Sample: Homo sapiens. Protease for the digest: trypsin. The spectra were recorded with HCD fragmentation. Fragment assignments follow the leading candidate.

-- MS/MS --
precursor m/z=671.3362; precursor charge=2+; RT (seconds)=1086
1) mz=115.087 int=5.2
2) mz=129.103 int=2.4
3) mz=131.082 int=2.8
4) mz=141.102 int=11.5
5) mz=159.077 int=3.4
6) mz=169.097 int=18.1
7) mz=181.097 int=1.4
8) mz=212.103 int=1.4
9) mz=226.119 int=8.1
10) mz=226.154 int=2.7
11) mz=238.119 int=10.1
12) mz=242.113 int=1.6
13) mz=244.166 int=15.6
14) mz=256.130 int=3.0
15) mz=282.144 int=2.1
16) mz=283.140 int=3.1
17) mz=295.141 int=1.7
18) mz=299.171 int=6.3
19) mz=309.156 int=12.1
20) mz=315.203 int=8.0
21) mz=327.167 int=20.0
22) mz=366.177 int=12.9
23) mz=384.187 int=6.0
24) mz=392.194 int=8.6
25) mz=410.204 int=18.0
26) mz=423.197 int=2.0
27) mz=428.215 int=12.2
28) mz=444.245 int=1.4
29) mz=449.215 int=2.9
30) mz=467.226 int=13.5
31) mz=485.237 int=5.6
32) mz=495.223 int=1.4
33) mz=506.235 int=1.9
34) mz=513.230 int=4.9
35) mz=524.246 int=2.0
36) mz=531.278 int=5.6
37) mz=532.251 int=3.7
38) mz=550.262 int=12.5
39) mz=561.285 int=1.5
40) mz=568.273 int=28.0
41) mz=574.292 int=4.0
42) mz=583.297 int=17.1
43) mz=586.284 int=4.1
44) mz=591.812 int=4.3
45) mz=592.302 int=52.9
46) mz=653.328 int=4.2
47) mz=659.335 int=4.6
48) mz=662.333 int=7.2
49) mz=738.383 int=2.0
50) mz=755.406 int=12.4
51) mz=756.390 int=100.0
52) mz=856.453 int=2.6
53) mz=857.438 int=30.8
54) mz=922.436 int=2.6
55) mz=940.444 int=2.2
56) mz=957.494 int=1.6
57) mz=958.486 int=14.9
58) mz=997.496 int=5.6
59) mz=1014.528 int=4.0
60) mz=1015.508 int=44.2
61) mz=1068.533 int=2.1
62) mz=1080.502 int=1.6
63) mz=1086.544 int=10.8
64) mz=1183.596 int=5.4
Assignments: {"y2 +PK": 244.166, "y3 +A": 315.203, "y4 +Q[Deamidated]": 444.245, "y5 +S": 531.278, "y7 +GA": 659.335, "y8 +P": 756.390, "y9 +T": 857.438, "y10 +T": 958.486, "y11 +G": 1015.508, "y12 +A": 1086.544, "y13 +P": 1183.596, "y13++": 592.302, "b2 +GT": 159.077, "b3 +P": 256.130, "b4 +A": 327.167, "b5 +G": 384.187, "b6 +T": 485.237, "b7 +T": 586.284, "y1-H2O": 129.103, "y2-H2O": 226.154, "y8-H2O": 738.383, "y11-H2O": 997.496, "y12-H2O": 1068.533, "y13-H2O++": 583.297, "b3-H2O": 238.119, "b4-H2O": 309.156, "b5-H2O": 366.177, "b6-H2O": 467.226, "b7-H2O": 568.273, "b13-H2O": 1080.502, "a2": 131.082, "a4": 299.171, "p-H2O++": 662.333, "PA-CO internal": 141.102, "PA internal": 169.097, "PAG internal": 226.119, "PAGTT internal": 428.215, "PGASQ[Deamidated]A internal": 513.230}
Proposed sequence: GTPAGTTPGASQ[Deamidated]APK (99%)
Modifications: deamidation on Q12; Chemical formula: C56H92N16O22; Monoisotopic mass: 1340.6572 Da; Error: +0.5 ppm; Matched intensity: 83%; Precursor neutral mass: 1340.658 Da; Residues whose order the peaks leave open: G1-T2, G9-A10, P14-K15